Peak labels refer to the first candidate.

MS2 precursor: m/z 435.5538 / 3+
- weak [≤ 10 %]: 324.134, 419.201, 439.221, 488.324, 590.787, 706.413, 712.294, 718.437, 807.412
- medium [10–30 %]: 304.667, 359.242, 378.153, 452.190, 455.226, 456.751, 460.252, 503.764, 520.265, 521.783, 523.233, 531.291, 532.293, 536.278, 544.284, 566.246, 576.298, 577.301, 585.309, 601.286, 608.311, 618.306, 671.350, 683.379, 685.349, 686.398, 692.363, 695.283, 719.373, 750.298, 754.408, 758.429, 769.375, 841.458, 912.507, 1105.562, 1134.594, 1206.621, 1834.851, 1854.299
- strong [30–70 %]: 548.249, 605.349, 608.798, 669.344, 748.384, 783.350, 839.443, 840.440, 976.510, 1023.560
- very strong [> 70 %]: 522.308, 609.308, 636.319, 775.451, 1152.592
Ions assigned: y3 (359.242); y4 (522.308); y5 (669.344); y7 (839.443); y8 (976.510); y9 (1105.562); b5 (523.233); b6 (636.319); b7 (783.350); y5-CH4SO (605.349); y7-CH4SO (775.451); y8-CH4SO (912.507); y9-H2O^2 (544.284); y10-H2O^2 (608.311); y10-NH3^2 (608.798); b6-H2O (618.306); internal EHG (324.134); internal QEHG (452.190)
Best candidate: AQEHGLM[Oxidation]YIAR
ID confidence: high, 99%
Modified residues: oxidation on M7
Elemental formula: C56H89N17O17S
Theoretical neutral mass: 1303.6343 Da
Bond coverage: 7 of 10
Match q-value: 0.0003
Observed mass: 1303.640 Da

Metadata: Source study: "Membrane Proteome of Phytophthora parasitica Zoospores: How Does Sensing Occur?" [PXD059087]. Sample origin: Phytophthora nicotianae. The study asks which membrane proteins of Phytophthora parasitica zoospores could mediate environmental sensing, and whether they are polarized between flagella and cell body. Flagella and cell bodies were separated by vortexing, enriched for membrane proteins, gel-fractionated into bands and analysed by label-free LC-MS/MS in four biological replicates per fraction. Sample details: material: zoospore flagella membrane fraction; time: zoospore stage; medium: V8 liquid medium, then 2% water agar for 7 days, zoospores released in water; extract: membrane-enriched (Mem-PER), SDS-PAGE gel band in-gel tryptic digest. Enzyme: trypsin. Spectra were acquired on timsTOF Pro.